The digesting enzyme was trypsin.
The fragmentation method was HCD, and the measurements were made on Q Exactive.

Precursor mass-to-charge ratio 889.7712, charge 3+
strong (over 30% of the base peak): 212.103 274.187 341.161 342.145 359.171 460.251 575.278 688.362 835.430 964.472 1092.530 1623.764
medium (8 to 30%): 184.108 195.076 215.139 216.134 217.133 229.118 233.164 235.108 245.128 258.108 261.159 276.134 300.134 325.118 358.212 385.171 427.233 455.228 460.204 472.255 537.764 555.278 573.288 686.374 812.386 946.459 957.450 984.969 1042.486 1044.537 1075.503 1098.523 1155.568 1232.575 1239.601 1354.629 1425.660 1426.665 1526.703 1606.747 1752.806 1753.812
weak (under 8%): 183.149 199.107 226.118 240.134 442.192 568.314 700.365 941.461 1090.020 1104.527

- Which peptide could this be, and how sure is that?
  NPFILDSKEPTADFQEFLDGEVR
Estimated probability: 99%
Could also be: nothing close

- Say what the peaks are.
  {"b3": 359.171, "y4": 460.251, "y7": 835.430, "y8": 964.472, "y14": 1623.764, "b3-NH3": 342.145, "y5": 575.278, "y6": 688.362, "b2": 212.103, "y2": 274.187, "y9": 1092.530, "b3-H2O": 341.161, "b4": 472.255, "y10": 1239.601, "int(PF)": 245.128, "int(FI-CO)": 233.164, "y11": 1354.629, "int(PF-CO)": 217.133, "b2-NH3": 195.076, "y9-NH3": 1075.503, "b4-NH3": 455.228, "y12 M+1": 1426.665, "int(PTAD)": 385.171, "a2": 184.108, "y12": 1425.660, "int(SK)": 216.134, "int(PFI)": 358.212, "int(FI)": 261.159, "b9": 1044.537, "y14++": 812.386, "y14-NH3": 1606.747, "y15 M+1": 1753.812, "int(FQ)": 276.134, "y19++": 1098.523, "int(LD)": 229.118, "y8-H2O": 946.459, "int(DSKE)": 460.204, "y15": 1752.806, "int(QE)": 258.108, "y13": 1526.703, "y9-H2O++": 537.764, "b6": 700.365, "int(PT)": 199.107, "y19-NH3++": 1090.020, "b19++": 1104.527, "b5-NH3": 568.314}

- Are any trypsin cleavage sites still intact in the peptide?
  The number of missed sites is 1: after K8.

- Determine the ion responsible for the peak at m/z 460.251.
  The m/z 460.251 peak is y4, meaning the last 4 residues (GEVR), charge 1+.